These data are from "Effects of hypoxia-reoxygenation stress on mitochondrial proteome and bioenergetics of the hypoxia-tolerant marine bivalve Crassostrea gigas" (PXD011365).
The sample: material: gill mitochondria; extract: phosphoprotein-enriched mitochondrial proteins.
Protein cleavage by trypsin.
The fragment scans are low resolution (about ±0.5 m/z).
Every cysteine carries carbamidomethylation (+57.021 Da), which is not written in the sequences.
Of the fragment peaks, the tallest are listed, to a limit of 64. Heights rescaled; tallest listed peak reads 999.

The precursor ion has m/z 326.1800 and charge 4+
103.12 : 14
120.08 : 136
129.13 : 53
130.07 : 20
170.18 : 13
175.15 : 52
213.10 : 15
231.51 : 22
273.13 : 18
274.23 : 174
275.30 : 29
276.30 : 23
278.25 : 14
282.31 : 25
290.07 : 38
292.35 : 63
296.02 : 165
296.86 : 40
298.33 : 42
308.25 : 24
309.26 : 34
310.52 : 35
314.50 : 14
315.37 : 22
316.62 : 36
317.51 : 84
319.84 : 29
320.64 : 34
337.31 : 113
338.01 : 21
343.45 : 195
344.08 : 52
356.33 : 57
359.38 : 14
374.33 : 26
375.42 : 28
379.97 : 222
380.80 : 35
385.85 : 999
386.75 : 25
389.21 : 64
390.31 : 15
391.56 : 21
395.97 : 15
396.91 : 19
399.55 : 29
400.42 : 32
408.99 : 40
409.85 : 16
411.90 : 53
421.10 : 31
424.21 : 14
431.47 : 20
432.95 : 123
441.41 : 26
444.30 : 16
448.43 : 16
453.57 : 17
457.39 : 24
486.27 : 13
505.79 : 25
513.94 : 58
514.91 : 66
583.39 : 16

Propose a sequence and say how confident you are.
FKWEKPPDVR 0.99

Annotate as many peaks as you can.
* 120.08 = imm F
* 175.15 = y1
* 274.23 = y2
* 296.02 = b4 2+
* 385.85 = y9 3+
* 389.21 = y3
* 390.31 = y3 iso1

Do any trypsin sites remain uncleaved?
The number of missed sites is 1: after K2.